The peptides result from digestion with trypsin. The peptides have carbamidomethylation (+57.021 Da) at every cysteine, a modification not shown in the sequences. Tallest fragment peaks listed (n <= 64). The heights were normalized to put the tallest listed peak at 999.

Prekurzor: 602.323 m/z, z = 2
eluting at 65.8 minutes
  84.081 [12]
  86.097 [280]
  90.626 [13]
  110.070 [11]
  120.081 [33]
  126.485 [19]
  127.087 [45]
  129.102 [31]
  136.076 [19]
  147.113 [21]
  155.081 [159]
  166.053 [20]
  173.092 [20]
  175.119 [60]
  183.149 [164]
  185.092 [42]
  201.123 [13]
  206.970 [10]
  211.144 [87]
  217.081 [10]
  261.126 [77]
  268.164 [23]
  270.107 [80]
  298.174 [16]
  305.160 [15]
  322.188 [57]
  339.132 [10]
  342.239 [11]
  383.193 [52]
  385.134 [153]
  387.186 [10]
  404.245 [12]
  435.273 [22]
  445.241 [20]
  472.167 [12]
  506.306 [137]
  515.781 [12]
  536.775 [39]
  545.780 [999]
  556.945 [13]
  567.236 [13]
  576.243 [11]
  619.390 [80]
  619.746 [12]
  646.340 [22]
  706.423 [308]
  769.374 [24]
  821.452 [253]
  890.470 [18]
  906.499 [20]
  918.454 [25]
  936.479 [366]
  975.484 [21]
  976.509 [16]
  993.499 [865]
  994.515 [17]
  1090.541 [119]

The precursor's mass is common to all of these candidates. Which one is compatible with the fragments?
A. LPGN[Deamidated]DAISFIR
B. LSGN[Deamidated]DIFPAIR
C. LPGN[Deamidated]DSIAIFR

Candidate C. A count of matched b and y ions gives 12 for A, 4 for B and 15 for C.

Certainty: confident, 99%
Fragment matches: 545.780 (y10 2+); 993.499 (y9); 936.479 (y8); 706.423 (y6); 86.097 (L/I immonium); 821.452 (y7); 183.149 (a2); 155.081 (internal PG); 385.134 (internal PGN[Deamidated]D); 506.306 (y4); 1090.541 (y10); 211.144 (b2); 619.390 (y5); 270.107 (internal PGN[Deamidated]); 175.119 (y1); 322.188 (y2); 383.193 (b4); 127.087 (internal PG-CO); 536.775 (y10-H2O 2+); 120.081 (F immonium); 769.374 (b8); 268.164 (b3); 435.273 (y3); 975.484 (y9-H2O); 305.160 (y2-NH3); 201.123 (internal SI); 567.236 (b6-H2O); 472.167 (internal PGN[Deamidated]DS); 387.186 (internal DSIA)